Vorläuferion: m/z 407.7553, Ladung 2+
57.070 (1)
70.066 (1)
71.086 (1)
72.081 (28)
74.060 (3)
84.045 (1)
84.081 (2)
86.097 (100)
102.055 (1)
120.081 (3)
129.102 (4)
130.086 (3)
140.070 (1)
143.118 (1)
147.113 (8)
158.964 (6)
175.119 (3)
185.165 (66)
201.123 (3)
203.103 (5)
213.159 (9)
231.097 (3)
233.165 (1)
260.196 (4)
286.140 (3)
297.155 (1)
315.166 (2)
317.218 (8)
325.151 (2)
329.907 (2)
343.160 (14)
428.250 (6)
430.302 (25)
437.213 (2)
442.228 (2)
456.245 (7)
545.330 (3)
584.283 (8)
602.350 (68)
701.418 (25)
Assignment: LVGDLGIK (near certain)
Mods: none | Formula: C37H67N9O11 | Calculated monoisotopic mass: 813.4960 Da | Error: +0.1 ppm | Share of listed intensity explained: 84% | Bond coverage: 7 of 7 | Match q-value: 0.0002 | Source protein: DUF1512 domain-containing protein (NVIE_007830, A0A060HP75) | Residues: 278-285 | Precursor neutral mass: 813.496 Da | Order not fixed by the main ion series: none
Marked peaks:
57.070 (1) "unassigned"
70.066 (1) "unassigned"
71.086 (1) "unassigned"
72.081 (28) "imm V"
74.060 (3) "unassigned"
84.045 (1) "unassigned"
84.081 (2) "imm K-NH3"
86.097 (100) "imm L/I"
102.055 (1) "unassigned"
120.081 (3) "unassigned"
129.102 (4) "y1-H2O+"
130.086 (3) "y1-NH3+"
140.070 (1) "unassigned"
143.118 (1) "unassigned"
147.113 (8) "y1+"
158.964 (6) "unassigned"
175.119 (3) "unassigned"
185.165 (66) "a2+"
201.123 (3) "unassigned"
203.103 (5) "unassigned"
213.159 (9) "b2+"
231.097 (3) "unassigned"
233.165 (1) "unassigned"
260.196 (4) "y2+"
286.140 (3) "int GDL"
297.155 (1) "unassigned"
315.166 (2) "unassigned"
317.218 (8) "y3+"
325.151 (2) "unassigned"
329.907 (2) "unassigned"
343.160 (14) "int GDLG"
428.250 (6) "unassigned"
430.302 (25) "y4+"
437.213 (2) "unassigned"
442.228 (2) "unassigned"
456.245 (7) "unassigned"
545.330 (3) "y5+"
584.283 (8) "unassigned"
602.350 (68) "y6+"
701.418 (25) "y7+"

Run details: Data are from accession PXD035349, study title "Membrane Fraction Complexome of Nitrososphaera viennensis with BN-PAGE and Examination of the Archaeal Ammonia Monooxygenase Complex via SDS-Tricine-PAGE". Species of origin: Nitrososphaera viennensis EN76. Experimental condition: strain: EN76; material: membrane fraction; medium: freshwater medium with ammonium chloride and pyruvate; setting: continuous bioreactor culture; extract: n-dodecyl-beta-D-maltoside solubilised membrane proteins, gel bands. The protease used was trypsin. Mass spectrometer: Q Exactive HF. Note that fragments of known charge are reported as if singly charged.